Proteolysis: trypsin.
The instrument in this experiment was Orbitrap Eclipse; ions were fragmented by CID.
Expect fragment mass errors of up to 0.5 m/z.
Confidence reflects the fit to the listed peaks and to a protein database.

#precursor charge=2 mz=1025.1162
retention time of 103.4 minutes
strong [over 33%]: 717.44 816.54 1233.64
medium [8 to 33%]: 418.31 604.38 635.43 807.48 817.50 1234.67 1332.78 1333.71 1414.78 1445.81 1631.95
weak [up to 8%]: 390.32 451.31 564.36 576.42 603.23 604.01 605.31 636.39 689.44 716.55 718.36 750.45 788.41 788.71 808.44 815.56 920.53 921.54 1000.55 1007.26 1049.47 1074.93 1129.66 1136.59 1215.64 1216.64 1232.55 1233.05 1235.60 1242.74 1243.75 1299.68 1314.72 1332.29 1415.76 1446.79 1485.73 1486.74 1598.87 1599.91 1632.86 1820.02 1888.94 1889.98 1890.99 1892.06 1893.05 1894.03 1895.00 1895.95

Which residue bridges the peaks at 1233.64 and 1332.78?
Between the peaks lies a gap of 99.14, matching valine (V), for which the residue mass is 99.07.

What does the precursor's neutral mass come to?
2048.218 Da, calculated as (m/z − 1.00728) × 2.

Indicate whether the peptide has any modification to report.
Yes, it bears a TMTpro tag on the N-terminus and a TMTpro tag on K13.

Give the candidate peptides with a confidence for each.
(+304.21)-LWIVPSEIGDALK(+304.21)
Match probability: 0.99

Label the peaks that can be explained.
1233.64 (y9), 816.54 (b4), 717.44 (b3), 1234.67 (y9 iso1), 1332.78 (y10), 1631.95 (y12), 635.43 (y3), 604.38 (b2), 418.31 (b1), 1414.78 (b10), 1445.81 (y11), 817.50 (b4 iso1), 1333.71 (y10 iso1), 807.48 (y5), 718.36 (b3 iso1), 451.31 (y1), 1598.87 (b12), 1242.74 (b8), 1415.76 (b10 iso1), 920.53 (y6), 1632.86 (y12 iso1), 1446.79 (y11 iso1), 1129.66 (b7), 1215.64 (y9-H2O), 564.36 (y2), 689.44 (a3), 390.32 (a1), 1485.73 (b11), 605.31 (b2 iso1), 1486.74 (b11 iso1), 1599.91 (b12 iso1), 1136.59 (y8), 788.41 (a4), 1243.75 (b8 iso1), 576.42 (a2), 750.45 (y4), 1000.55 (b6), 808.44 (y5 iso1), 636.39 (y3 iso1), 921.54 (y6 iso1), 1314.72 (y10-H2O)

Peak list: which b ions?
b1, b2, b3, b4, b6, b7, b8, b10, b11 and b12.

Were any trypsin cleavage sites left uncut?
Zero missed sites.

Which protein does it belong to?
SPFH/Band 7/PHB domain protein (J4032_25025, A0ABY3WUT0), residues 268 to 280; it is shared, with other genes numbering 1.

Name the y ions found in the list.
y1, y2, y3, y4, y5, y6, y8, y9, y10, y11 and y12.